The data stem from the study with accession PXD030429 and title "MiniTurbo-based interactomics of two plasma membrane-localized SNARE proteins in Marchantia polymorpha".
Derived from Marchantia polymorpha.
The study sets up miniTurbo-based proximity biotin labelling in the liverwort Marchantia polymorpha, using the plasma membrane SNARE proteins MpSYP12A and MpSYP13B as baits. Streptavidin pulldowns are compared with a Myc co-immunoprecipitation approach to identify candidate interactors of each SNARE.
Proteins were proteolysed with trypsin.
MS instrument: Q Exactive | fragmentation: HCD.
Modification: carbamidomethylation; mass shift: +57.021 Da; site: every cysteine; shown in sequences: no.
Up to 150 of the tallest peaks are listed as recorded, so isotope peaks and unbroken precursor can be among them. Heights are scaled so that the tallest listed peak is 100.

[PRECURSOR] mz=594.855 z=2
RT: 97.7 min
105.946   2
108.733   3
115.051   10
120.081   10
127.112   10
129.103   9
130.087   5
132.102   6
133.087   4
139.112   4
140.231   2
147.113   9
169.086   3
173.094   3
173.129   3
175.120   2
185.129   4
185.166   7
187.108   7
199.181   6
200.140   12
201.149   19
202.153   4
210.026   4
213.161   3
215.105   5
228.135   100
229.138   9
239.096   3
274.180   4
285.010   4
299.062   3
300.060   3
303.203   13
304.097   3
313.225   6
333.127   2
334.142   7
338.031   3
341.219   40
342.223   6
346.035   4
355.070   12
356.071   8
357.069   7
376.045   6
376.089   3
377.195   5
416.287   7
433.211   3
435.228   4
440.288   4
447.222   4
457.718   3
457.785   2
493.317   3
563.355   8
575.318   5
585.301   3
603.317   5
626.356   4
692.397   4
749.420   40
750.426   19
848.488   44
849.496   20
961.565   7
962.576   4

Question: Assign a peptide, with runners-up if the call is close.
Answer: [+43.0058]-ALIVGEFIGVK
Assignment confidence: strong, 90%
Alternative assignments: none

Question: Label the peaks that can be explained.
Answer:
b1: 115.051
imm F: 120.081
y1-H2O: 129.103
y1-NH3: 130.087
y1: 147.113
int. IV-CO: 185.166
a2: 200.140
int. IV: 213.161
b2: 228.135
b2 isotope: 229.138
y3: 303.203
a3: 313.225
int. GEF: 334.142
b3: 341.219
b3 isotope: 342.223
y4: 416.287
int. VGEF: 433.211
b4: 440.288
int. GEFI: 447.222
y5: 563.355
b6: 626.356
y6: 692.397
y7: 749.420
y7 isotope: 750.426
y8: 848.488
y8 isotope: 849.496
y9: 961.565
y9 isotope: 962.576

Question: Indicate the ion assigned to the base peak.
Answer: m/z 228.135 is labelled b2, which refers to the first 2 residues (AL), charge 1+.

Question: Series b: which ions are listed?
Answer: b1, b2, b3, b4 and b6.

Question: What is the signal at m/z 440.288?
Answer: Peak m/z 440.288 -> b4: the first 4 residues (ALIV), charge 1+.

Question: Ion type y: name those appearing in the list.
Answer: y1, y3, y4, y5, y6, y7, y8 and y9.